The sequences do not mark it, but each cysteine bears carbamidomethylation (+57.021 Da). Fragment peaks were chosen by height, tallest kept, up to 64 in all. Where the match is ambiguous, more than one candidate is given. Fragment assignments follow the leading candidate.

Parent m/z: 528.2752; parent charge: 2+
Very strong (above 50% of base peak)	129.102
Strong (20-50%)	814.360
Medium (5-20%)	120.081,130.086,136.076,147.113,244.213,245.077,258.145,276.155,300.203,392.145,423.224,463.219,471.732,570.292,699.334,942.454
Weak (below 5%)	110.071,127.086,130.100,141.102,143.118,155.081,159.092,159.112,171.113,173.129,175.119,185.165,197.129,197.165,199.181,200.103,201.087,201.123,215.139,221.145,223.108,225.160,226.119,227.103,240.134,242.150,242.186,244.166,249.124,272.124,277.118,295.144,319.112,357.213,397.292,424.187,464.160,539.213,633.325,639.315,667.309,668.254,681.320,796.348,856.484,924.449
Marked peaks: y1 = 147.113, y2 = 276.155, y3 = 423.224, y4 = 570.292, y5 = 699.334, y6 = 814.360, y7 = 942.454, y7++ = 471.732, b2 = 242.186, b3 = 357.213, b5 = 633.325, y1-H2O = 129.102, y1-NH3 = 130.086, y2-H2O = 258.145, y5-H2O = 681.320, y6-H2O = 796.348, y7-H2O = 924.449, y7-NH3++ = 463.219, b2-NH3 = 225.160, internal DE = 245.077, internal EF-CO = 249.124, internal EF = 277.118, internal FF = 295.144, internal DEF = 392.145, internal EFF = 424.187, internal DEFF = 539.213, F immonium = 120.081
Leading candidate: LKDEFFEK
Est. probability: 0.99
Other candidates: none close
PTMs: none
Monoisotopic mass: 1054.5335 Da
Intensity explained: 77%

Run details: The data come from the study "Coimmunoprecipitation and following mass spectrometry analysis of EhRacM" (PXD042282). Derived from Entamoeba histolytica HM-1:IMSS. The sample: strain: HM-1:IMSS; material: trophozoites; genotype: HA-EhRacM overexpression; treatment: DSP crosslinking; medium: BIS medium; extract: anti-HA co-immunoprecipitation eluate. Proteins were proteolysed with trypsin. Data were collected on Orbitrap Fusion Lumos.